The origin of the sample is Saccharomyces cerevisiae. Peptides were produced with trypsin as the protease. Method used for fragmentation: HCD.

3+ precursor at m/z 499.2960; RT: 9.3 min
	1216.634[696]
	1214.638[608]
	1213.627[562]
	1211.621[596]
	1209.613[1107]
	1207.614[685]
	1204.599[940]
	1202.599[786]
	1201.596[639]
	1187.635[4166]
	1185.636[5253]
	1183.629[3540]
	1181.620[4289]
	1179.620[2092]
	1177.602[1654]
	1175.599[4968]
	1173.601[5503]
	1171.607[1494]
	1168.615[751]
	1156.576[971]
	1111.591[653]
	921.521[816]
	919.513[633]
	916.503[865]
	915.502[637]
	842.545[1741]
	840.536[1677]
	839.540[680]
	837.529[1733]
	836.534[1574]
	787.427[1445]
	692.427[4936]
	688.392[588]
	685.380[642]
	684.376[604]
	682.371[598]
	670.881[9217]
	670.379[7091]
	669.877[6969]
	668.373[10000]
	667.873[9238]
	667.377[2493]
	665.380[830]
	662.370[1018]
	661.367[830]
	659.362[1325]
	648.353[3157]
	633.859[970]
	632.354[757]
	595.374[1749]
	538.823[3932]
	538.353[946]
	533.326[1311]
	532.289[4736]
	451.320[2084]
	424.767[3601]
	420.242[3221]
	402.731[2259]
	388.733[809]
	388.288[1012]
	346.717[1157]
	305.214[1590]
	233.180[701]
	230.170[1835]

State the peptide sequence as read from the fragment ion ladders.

Precursor m/z 499.2960 at 3+ works out to 1494.866 Da neutral mass.

y series from the C-terminal end, starting value H2O + H+ (19.018):
y1 451.320: +432.302 = K(+304.21)
y2 538.353: +87.033 = S
y3 595.374: +57.021 = G
y4 692.427: +97.053 = P
Delta (MH+ - last y): 803.45 = residues not identified by this step

The b series goes from the N-terminus, and its starting value is a proton (1.007):
b1 420.242: +419.235 = D with the terminal +304.21
b2 533.326: +113.084 = L/I
b3 648.353: +115.027 = D

Between the cleavages of b 648.353 and y 692.427, by the precursor mass: 156.10 = R

The peptide in the match is [+304.2071]-DLDRPGSK[+304.2071], at 1494.865 Da by calculation. Telling L from I takes more than these masses.

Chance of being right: 0.99
Assigned peaks: y4 at 692.43, y7^2 at 538.82, y5^2 at 424.77, b1 at 420.24, b3 at 648.35, b4^2 at 402.73, y1 at 451.32, y3 at 595.37, whole tag at 305.21, b4-NH3 at 787.43, b2 at 533.33, y4^2 at 346.72, y2 at 538.35